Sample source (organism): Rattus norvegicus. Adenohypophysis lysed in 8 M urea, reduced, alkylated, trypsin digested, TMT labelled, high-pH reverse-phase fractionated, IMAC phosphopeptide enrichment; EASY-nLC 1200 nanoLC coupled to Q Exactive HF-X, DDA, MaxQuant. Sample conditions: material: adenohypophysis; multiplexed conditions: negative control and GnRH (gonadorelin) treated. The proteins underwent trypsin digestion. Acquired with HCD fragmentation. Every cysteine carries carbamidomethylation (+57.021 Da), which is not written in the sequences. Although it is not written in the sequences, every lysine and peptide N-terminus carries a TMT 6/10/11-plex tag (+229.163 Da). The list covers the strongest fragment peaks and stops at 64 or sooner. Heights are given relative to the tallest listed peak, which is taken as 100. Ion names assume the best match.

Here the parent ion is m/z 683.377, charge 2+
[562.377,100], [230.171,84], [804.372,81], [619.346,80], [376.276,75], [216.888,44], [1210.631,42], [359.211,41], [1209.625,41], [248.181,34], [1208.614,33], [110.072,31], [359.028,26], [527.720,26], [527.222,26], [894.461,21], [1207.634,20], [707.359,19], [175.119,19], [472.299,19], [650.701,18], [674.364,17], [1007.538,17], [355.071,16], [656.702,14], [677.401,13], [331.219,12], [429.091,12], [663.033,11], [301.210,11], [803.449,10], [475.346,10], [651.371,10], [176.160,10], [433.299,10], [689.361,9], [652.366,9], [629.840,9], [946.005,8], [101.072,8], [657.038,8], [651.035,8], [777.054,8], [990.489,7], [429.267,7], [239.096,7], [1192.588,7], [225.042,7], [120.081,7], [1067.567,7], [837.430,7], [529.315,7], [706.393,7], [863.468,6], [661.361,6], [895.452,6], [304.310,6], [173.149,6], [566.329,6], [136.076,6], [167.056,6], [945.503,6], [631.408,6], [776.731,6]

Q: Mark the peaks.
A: 230.171 (intact tag) | 331.219 (a1) | 359.211 (b1) | 376.276 (y1) | 472.299 (b2) | 475.346 (y2) | 529.315 (b3) | 562.377 (y3) | 674.364 (precursor-H2O 2+) | 677.401 (y4) | 689.361 (b4) | 804.372 (b5) | 837.430 (y5) | 894.461 (y6) | 990.489 (b7) | 1007.538 (y7)

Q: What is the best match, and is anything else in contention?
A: ELGCN[+0.9840]SVK
Est. probability: 99%

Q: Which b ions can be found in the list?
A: b1, b2, b3, b4, b5 and b7.